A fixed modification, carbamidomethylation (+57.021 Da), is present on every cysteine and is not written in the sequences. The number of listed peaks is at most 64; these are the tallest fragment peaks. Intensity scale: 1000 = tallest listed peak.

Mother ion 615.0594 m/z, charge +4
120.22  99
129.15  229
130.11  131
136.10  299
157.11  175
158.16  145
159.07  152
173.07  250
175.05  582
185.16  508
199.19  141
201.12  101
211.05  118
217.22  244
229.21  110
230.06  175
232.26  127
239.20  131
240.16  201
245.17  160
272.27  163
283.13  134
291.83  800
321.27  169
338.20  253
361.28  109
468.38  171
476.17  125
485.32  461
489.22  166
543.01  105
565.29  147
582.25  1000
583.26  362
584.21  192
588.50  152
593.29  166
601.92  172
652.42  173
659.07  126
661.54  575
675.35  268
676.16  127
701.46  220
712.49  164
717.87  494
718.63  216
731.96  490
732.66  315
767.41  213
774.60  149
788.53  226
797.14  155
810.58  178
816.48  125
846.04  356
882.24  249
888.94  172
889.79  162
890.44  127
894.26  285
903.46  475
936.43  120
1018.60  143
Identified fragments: 175.05 y1 +R, 338.20 y2 +Y, 485.32 y3 +F, 582.25 y4 +P, 291.83 y4++, 767.41 y7 +GGA, 882.24 y8 +D, 936.43 y16++, 173.07 b2 +AT, 230.06 b3 +G, 701.46 b7, 601.92 b11++, 675.35 b12++ +F, 731.96 b13++ +L, 788.53 b14++ +L, 846.04 b15++ +D, 157.11 y1-H2O, 565.29 y4-NH3, 120.22 immonium F, 136.10 immonium Y, 583.26 y4 M+1
Candidate: ATGSLRDERESFLLDGGAPFYR (confidence 99%)
Modified residues: none
Theoretical neutral mass: 2456.2084 Da
Backbone bonds with an ion: 13 of 21
Protein: Alpha-methylacyl-CoA racemase (far, I7G8P8)
Protein's organism: Mycolicibacterium smegmatis
Measured neutral mass: 2456.208 Da
Order not shown by the fragments: A1-T2, S4-R6, E8-S11, G16-A18

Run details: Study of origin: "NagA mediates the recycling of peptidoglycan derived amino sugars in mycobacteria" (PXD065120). Material from Mycolicibacterium smegmatis was analysed. Digestion was done with trypsin. The peptides were measured on Orbitrap Fusion. Low-resolution MS/MS; allow 0.5 m/z on fragment masses.